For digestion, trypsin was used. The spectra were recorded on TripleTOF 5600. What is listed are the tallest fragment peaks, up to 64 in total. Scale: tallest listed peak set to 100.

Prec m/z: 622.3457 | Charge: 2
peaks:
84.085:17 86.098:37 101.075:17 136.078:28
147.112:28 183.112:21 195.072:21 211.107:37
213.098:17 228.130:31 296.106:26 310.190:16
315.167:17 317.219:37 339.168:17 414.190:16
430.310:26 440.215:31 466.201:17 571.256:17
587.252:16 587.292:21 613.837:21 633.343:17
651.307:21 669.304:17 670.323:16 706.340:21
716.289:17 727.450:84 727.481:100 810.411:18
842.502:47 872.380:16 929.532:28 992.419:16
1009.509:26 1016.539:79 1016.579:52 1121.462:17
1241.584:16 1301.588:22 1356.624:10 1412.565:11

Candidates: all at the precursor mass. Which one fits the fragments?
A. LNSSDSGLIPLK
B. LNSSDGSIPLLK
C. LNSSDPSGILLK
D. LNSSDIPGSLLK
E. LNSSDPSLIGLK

E

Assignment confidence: 99%
Fragment annotation: L/I immonium 86.10 | y1 147.11 | b2-NH3 211.11 | b2 228.13 | b3 315.17 | y3 317.22 | y4 430.31 | precursor-NH3²⁺ 613.84 | y7 727.48 | y8 842.50 | y9 929.53 | y10 1016.58